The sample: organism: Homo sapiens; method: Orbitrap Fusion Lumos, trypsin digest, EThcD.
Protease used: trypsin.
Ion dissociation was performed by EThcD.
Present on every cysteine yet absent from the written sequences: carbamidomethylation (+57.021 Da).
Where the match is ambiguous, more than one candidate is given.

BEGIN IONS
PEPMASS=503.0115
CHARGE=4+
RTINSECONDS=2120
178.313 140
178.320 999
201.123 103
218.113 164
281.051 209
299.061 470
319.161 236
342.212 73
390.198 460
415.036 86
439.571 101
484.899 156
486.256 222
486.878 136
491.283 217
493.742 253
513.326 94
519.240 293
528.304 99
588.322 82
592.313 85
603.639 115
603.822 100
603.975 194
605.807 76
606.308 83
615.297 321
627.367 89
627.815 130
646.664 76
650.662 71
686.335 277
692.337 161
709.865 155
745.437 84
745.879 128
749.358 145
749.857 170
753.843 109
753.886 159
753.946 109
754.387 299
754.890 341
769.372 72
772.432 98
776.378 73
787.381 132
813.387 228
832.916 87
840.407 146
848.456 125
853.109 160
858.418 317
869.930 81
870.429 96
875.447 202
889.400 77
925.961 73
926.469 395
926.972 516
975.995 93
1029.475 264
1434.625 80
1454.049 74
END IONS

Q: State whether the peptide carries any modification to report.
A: Yes, the peptide bears oxidation on M4.

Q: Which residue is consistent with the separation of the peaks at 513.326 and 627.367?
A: With a residue mass of 114.043, asparagine (N) matches the gap of 114.041.

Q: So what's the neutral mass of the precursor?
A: With 1.00728 as the proton mass, (m/z − 1.00728) × 4 = 2008.017 Da.

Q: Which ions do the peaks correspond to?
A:
772.432	y6
603.639	y15+++
513.326	z4
627.367	z5
491.283	z8++
588.322	z10++
709.865	z12++
832.916	z14++
201.123	b2
592.313	c5
1029.475	c9
627.815	c11++
692.337	c12++
749.358	c13++
813.387	c14++
869.930	c15++
926.469	c16++
603.975	y15+++ iso1
749.857	c13++ iso1
870.429	c15++ iso1
926.972	c16++ iso1

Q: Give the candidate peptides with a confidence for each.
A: SLQM[+15.9949]VDQHGKPENQLLR
Reliability: very high, 99%
Next best: none close

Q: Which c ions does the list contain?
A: c5, c9, c11, c12, c13, c14, c15 and c16.

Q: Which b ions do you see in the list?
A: b2.

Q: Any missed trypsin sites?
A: Zero missed sites.